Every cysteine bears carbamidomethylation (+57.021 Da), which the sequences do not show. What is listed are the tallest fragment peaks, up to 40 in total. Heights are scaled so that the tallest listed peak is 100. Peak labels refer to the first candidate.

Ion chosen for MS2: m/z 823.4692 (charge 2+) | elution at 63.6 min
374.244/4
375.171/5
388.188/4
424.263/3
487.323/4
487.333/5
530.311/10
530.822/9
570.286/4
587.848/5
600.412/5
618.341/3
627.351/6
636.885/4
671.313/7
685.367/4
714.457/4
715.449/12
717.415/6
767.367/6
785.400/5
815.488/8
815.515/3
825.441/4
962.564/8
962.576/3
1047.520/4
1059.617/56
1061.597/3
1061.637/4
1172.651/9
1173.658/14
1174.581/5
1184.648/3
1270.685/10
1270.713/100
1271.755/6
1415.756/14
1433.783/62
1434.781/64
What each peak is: 374.244 y(3); 487.323 y(4); 530.311 y(9)++; 570.286 b(5)-NH3; 600.412 y(5); 627.351 y(11)-NH3++; 671.313 internal-PNPFTN; 714.457 y(6); 815.488 y(7); 962.564 y(8); 1059.617 y(9); 1173.658 y(10); 1270.713 y(11); 1415.756 y(12)-H2O; 1433.783 y(12); 1434.781 y(12) M+1
Leading candidate: LVYPNPFTNILNIK
Match confidence: confident
PTMs: none
Formula: C79H124N18O20
Theoretical neutral mass: 1644.9239 Da
Matched intensity: 75%
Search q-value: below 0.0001
Source protein: T9SS C-terminal target domain-containing protein (D1632_04245, A0A3M7LGH3)
Organism: Chryseobacterium nematophagum
Measured neutral mass: 1644.924 Da
Residues the ladder does not order: L1-V2, N12-K14

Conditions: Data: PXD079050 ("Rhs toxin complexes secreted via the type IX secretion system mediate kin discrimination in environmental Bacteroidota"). Sample source (organism): Chryseobacterium nematophagum. Sample details: material: culture supernatant (secreted proteins); genotype: wild type; time: overnight culture; extract: TCA precipitation. Proteins were proteolysed with trypsin. The peptides were measured on timsTOF HT.